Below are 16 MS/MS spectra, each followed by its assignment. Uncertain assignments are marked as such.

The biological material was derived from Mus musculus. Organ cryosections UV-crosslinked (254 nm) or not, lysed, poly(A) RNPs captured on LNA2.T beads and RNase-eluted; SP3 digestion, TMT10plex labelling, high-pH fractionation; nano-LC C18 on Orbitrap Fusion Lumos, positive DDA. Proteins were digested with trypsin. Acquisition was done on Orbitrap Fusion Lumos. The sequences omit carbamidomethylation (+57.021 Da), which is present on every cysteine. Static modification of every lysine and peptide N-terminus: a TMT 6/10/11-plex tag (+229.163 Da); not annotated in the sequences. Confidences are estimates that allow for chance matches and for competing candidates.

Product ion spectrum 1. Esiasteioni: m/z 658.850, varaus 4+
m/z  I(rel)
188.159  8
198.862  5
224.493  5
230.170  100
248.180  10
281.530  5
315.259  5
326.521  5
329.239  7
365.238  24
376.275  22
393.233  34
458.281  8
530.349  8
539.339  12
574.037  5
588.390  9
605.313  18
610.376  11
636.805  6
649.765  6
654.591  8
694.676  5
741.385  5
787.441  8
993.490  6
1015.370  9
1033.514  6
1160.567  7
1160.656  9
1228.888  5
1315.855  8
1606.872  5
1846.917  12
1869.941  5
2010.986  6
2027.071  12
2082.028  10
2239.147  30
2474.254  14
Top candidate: no confident match

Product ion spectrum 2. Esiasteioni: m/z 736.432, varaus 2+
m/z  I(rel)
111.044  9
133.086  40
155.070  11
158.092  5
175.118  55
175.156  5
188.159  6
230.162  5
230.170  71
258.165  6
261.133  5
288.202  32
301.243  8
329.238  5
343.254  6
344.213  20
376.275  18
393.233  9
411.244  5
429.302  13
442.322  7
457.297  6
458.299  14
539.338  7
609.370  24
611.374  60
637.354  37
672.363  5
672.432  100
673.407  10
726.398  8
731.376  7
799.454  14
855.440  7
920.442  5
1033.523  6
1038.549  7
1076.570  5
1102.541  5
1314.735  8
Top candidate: VLSGSPYYK
Conf.: 80%
Fragment ions: y1 at 376.275, y2 at 539.338, y4 at 799.454, b1 at 329.238, b2 at 442.322, b5 at 673.407, a1 at 301.243, whole tag at 230.170

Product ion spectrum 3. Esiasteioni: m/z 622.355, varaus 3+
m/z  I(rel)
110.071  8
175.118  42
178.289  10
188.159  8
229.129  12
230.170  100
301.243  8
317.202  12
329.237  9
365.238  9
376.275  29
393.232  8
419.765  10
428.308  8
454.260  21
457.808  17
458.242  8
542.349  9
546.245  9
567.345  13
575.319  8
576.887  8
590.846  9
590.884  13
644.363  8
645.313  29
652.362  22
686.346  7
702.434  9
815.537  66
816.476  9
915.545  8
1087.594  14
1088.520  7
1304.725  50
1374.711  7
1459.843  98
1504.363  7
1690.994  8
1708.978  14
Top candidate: unknown

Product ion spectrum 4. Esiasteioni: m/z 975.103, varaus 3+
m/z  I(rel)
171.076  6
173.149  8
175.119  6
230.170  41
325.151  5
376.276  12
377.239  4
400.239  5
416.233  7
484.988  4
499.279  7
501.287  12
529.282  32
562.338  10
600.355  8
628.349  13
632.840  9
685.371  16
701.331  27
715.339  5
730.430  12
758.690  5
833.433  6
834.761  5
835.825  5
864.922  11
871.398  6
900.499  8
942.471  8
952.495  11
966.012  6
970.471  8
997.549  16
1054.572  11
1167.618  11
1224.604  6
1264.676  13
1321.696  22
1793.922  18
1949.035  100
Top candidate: unknown

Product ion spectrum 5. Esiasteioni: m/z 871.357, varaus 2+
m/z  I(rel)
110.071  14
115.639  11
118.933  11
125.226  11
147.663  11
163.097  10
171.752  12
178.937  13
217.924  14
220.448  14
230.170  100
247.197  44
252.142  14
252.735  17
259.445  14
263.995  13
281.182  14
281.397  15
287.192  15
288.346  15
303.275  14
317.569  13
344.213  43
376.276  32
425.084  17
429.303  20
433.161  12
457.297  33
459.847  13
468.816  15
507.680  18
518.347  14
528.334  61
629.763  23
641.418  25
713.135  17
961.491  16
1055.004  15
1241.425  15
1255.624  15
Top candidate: no reliable match

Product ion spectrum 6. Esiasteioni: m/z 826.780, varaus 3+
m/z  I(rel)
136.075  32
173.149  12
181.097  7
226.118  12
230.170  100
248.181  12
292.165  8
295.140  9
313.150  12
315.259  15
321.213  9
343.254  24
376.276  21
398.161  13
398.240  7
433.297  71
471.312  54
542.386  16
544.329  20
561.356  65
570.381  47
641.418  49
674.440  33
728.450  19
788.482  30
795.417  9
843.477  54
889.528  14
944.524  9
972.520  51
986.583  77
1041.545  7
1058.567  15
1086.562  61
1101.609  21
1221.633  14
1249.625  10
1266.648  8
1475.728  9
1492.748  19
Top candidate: unassigned

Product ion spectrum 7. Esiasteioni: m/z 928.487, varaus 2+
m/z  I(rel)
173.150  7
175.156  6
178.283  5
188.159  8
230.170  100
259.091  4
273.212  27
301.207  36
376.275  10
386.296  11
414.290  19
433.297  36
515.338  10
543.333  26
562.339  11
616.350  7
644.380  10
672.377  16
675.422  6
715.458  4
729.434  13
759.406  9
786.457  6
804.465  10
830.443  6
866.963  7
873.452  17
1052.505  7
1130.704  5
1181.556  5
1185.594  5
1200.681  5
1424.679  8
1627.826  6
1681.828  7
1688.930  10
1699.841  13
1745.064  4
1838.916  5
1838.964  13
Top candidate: no reliable match

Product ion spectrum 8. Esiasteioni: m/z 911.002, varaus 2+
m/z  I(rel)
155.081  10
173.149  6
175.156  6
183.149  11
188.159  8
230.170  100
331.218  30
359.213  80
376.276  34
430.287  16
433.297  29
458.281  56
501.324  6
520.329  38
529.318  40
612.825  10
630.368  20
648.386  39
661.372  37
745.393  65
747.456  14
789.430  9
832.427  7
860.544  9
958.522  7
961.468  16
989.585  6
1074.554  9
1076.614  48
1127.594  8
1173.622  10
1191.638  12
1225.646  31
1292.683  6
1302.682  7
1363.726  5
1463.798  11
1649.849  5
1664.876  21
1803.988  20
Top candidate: not identified

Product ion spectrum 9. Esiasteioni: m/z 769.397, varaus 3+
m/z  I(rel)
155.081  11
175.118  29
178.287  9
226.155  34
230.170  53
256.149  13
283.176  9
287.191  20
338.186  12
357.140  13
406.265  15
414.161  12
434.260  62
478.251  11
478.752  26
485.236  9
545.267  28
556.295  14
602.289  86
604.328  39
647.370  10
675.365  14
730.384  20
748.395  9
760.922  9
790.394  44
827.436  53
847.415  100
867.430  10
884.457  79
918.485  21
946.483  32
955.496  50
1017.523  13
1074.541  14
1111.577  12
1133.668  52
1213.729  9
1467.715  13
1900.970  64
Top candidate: no reliable match

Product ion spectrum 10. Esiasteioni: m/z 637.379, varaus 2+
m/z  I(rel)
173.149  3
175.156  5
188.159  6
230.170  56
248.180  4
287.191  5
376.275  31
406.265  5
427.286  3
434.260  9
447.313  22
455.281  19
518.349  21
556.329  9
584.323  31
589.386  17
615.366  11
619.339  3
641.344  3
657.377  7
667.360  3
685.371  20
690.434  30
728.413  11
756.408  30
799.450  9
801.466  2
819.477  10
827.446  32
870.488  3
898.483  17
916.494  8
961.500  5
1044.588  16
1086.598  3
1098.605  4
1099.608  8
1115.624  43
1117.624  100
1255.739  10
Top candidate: TPQEAAAK
Conf.: 75%
Fragment ions: y1 at 376.275, y2 at 447.313, y3 at 518.349, y4 at 589.386, b3 at 556.329, b4 at 685.371, b5 at 756.408, b6 at 827.446, b7 at 898.483, b4-H2O at 667.360, a4 at 657.377, a5 at 728.413, a6 at 799.450, a7 at 870.488, whole tag at 230.170

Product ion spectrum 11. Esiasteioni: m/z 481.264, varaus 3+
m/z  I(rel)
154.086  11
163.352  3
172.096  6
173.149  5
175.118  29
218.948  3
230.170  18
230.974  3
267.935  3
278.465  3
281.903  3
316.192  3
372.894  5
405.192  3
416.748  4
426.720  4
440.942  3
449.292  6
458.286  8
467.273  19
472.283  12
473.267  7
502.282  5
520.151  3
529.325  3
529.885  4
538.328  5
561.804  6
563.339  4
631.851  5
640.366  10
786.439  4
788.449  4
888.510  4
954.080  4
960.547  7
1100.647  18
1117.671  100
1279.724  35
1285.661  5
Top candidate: unidentified

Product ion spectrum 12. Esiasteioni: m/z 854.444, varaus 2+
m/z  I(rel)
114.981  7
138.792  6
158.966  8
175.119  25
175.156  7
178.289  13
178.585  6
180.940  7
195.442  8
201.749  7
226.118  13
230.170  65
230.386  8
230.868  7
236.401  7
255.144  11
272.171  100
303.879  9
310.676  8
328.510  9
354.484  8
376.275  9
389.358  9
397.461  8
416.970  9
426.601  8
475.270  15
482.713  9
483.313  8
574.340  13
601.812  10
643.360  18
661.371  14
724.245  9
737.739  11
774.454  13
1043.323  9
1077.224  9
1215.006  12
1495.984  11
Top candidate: unidentified

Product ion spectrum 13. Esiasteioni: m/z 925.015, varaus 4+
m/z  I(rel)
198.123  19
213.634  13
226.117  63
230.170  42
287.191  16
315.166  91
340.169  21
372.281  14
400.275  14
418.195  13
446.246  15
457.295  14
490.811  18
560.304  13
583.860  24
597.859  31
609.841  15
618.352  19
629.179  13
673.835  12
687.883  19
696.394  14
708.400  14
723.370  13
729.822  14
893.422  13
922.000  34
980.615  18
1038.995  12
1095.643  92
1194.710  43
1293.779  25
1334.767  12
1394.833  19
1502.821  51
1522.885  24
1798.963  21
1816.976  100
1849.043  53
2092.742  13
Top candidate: no reliable match

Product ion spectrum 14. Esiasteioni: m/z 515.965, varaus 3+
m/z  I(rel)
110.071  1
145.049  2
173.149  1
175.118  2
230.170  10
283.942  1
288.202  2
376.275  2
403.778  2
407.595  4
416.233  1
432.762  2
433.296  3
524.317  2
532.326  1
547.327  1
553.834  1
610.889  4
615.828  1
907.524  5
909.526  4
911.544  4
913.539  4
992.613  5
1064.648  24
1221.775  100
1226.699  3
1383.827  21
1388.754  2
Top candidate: no peptide assigned

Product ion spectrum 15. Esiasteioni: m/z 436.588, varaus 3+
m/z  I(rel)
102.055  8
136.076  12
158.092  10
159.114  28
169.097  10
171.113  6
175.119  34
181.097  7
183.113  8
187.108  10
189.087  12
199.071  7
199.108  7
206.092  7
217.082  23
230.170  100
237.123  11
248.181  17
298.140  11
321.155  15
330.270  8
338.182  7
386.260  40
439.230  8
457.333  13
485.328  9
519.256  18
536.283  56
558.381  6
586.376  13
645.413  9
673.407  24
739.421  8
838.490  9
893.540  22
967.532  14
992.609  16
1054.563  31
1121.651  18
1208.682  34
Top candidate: not identified

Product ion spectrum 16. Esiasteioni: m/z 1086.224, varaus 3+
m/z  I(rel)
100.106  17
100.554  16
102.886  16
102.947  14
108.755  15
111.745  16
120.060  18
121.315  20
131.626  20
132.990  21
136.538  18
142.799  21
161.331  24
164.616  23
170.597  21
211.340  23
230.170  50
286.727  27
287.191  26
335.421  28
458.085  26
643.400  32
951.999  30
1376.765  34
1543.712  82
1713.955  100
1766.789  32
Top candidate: no reliable match